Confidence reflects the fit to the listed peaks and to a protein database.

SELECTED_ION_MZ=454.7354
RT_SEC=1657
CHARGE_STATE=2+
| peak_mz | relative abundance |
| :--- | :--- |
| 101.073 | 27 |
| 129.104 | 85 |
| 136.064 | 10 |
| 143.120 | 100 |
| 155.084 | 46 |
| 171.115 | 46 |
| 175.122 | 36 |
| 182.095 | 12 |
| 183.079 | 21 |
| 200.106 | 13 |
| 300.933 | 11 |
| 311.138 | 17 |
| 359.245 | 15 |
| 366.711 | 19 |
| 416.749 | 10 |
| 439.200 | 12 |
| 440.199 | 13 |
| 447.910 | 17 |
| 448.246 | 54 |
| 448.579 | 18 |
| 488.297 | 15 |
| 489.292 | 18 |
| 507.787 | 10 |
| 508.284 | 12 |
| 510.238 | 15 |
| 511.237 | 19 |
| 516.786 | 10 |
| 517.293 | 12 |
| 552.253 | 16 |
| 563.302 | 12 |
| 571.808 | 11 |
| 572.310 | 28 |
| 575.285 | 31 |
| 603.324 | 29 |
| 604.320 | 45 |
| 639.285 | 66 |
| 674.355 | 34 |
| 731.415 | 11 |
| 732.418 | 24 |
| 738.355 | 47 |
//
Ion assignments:
175.122  y1 +R
552.253  y4 +TM(ox)E
639.285  y5 +S
738.355  y6 +V
171.115  b2 +GI
575.285  y5-CH4SO
311.138  y5-H2O 2+
674.355  y6-CH4SO
143.120  a2
Ranked matches:
#1 GIVSTM(ox)ER (0.99)
PTMs: oxidation on M6 | Formula: C36H65N11O14S | Mass error: +14.2 ppm | Matched intensity: 38% | Bonds covered: 4 of 7 | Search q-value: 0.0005

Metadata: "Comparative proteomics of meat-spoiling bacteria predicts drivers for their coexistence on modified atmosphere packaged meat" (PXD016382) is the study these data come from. Sample details: material: bacterial cells; medium: meat simulation medium; time: exponential growth phase. Peptides were produced with trypsin as the protease. For these measurements the instrument was Q Exactive HF-X and fragmentation was done by HCD.